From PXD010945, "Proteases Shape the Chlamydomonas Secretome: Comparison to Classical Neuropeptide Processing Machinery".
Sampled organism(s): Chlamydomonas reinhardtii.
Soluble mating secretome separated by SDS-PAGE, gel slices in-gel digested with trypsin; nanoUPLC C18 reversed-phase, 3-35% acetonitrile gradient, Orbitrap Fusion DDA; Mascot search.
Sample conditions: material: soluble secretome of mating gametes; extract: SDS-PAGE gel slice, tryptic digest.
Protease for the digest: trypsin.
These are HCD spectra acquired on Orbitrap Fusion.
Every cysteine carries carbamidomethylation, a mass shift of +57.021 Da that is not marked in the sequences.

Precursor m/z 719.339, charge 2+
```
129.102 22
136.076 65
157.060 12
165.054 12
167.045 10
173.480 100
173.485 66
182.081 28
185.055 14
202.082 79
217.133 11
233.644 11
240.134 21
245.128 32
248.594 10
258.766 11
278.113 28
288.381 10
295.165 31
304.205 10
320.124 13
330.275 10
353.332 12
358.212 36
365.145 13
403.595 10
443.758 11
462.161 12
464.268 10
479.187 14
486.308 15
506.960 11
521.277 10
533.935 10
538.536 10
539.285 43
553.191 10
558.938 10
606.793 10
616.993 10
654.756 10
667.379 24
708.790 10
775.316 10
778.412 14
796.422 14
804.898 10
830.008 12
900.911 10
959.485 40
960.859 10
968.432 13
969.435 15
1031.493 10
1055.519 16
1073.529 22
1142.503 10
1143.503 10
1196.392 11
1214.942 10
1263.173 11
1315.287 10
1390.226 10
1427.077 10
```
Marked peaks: 136.076: immonium Y, 182.081: y1, 185.055: b2-NH3, 202.082: b2, 295.165: y2, 358.212: int PFL, 365.145: b3, 462.161: b4-NH3, 479.187: b4, 486.308: int KPFL, 521.277: y4-H2O, 539.285: y4, 667.379: y5, 778.412: y6-H2O, 796.422: y6, 959.485: y7, 1055.519: y8-H2O, 1073.529: y8, 1143.503: b9
Interpretation: SNYNYEKPFLY
Confidence: 99%
Modified residues: none; Chemical formula: C69H92N14O20; Share of listed intensity explained: 42%; Cleavages seen: 8 of 10; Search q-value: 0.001; Source protein: GTP-binding nuclear protein (CHLRE_03g191050v5, A8IRX5); Residues: 157-167; Cleavage: one end was not made by the enzyme; Residues whose order the peaks leave open: S1-N2, P8-F9